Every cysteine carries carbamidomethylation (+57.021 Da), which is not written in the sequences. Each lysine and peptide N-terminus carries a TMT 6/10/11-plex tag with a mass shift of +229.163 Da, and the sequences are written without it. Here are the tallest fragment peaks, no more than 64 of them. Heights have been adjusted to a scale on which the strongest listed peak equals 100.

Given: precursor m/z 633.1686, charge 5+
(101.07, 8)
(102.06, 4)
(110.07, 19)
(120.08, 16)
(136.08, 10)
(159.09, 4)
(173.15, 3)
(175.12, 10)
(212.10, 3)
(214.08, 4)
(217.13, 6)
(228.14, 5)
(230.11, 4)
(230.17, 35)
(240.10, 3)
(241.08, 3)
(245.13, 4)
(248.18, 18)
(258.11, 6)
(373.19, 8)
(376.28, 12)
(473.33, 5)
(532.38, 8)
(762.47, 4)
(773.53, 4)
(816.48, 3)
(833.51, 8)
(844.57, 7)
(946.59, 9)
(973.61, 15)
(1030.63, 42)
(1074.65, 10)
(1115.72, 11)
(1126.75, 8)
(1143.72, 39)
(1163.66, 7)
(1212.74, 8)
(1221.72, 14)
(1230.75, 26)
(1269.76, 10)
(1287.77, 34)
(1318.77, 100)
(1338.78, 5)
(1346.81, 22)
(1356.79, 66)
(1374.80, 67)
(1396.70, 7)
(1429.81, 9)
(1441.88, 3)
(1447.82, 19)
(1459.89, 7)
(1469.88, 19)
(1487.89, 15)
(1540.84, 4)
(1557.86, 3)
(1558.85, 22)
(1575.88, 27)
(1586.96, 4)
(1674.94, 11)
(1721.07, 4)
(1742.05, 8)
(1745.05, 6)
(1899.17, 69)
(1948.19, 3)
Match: KSVAEGLSGSLVQEPFQLATEKR
Est. probability: 0.99
Modified residues: only the fixed ones | Formula: C132[13C]12H240N33[15N]3O42 | Theoretical neutral mass: 3160.8064 Da | Precursor mass error: +0.1 ppm | Share of listed intensity explained: 78% | Backbone bonds with an ion: 19 of 22 | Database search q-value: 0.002 | Precursor neutral mass: 3160.807 Da | Order not fixed by the main ion series: K1-V3, T20-E21
Annotated peaks:
- 101.07: imm Q
- 102.06: imm E
- 120.08: imm F
- 175.12: y1+
- 217.13: internal-PF-CO
- 228.14: internal-VQ
- 230.11: internal-QE-CO
- 230.17: tag ion
- 240.10: internal-QE-H2O
- 245.13: internal-PF
- 258.11: internal-QE
- 373.19: internal-PFQ
- 532.38: y2+
- 762.47: y4+
- 773.53: b3+
- 816.48: y5-NH3+
- 833.51: y5+
- 844.57: b4+
- 946.59: y6+
- 973.61: b5+
- 1030.63: b6+
- 1074.65: y7+
- 1115.72: a7+
- 1143.72: b7+
- 1212.74: b8-H2O+
- 1221.72: y8+
- 1230.75: b8+
- 1269.76: b9-H2O+
- 1287.77: b9+
- 1318.77: y9+
- 1346.81: a10+
- 1356.79: b10-H2O+
- 1374.80: b10+
- 1429.81: y10-H2O+
- 1447.82: y10+
- 1459.89: a11+
- 1469.88: b11-H2O+
- 1487.89: b11+
- 1557.86: y11-H2O+
- 1558.85: y11-NH3+
- 1575.88: y11+
- 1586.96: b12+
- 1674.94: y12+

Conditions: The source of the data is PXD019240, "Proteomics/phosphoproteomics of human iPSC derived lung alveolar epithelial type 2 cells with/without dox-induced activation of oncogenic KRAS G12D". Origin (species): Homo sapiens. Experimental condition: strain: iPSC line with NKX2-1 GFP and SFTPC tdTomato reporters; material: iPSC-derived alveolar epithelial type 2 cells; genotype: doxycycline-inducible KRAS G12D in AAVS1; extract: whole proteome; tmt mix: doxycycline vs vehicle. Proteolytic enzyme: trypsin. These spectra were measured on Q Exactive HF-X. The software merged each recognised isotope cluster into one peak at charge 1.